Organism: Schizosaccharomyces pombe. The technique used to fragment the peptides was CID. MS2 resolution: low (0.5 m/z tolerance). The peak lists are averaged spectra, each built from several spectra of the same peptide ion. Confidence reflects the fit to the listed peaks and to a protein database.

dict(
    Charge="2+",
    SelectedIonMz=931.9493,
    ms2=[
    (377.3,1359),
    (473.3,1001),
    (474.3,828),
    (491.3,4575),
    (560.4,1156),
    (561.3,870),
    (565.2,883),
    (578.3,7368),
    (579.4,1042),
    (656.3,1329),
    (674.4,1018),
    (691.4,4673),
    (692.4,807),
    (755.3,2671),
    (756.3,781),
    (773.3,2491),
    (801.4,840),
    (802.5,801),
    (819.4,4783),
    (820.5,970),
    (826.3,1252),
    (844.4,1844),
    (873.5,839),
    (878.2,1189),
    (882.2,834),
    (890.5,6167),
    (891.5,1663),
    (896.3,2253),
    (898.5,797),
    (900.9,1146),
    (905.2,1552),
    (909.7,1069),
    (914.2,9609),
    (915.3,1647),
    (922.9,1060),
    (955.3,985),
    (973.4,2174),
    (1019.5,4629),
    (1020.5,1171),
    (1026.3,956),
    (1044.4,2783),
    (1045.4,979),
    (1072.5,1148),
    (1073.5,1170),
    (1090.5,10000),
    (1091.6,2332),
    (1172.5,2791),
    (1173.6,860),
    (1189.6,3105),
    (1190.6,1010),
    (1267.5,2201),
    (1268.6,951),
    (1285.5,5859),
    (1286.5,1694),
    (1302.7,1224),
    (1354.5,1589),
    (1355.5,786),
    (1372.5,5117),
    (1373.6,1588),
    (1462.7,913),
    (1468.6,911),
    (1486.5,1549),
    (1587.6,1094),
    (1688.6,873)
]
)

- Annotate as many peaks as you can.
  377.3 = y3; 491.3 = y4; 578.3 = y5; 691.4 = y6; 819.4 = y7; 890.5 = y8; 1019.5 = y9; 1090.5 = y10; 1189.6 = y11; 1302.7 = y12; 1462.7 = y13; 773.3 = b7; 844.4 = b8; 973.4 = b9; 1044.4 = b10; 1172.5 = b11; 1285.5 = b12; 1372.5 = b13; 1587.6 = b15; 473.3 = y4-H2O; 801.4 = y7-H2O; 1072.5 = y10-H2O; 1073.5 = y10-NH3; 656.3 = b6-H2O; 755.3 = b7-H2O; 826.3 = b8-H2O; 955.3 = b9-H2O; 1267.5 = b12-H2O; 1468.6 = b14-H2O; 674.4 = b6 or y6-NH3; 922.9 = precursor-H2O++; 579.4 = y5 isotope; 692.4 = y6 isotope; 820.5 = y7 isotope; 891.5 = y8 isotope; 1020.5 = y9 isotope; 1045.4 = b10 isotope; 1091.6 = y10 isotope; 1173.6 = b11 isotope; 1190.6 = y11 isotope; 1286.5 = b12 isotope; 1373.6 = b13 isotope

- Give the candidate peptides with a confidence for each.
  #1 EEAAC(cam)LVAEAQLSNTTR (confidence 99%)

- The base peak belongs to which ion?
  m/z 1090.5 is due to y10, that is, the last 10 residues (AEAQLSNTTR), charge 1+.

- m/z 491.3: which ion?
  m/z 491.3, ion y4, the last 4 residues (NTTR), charge 1+.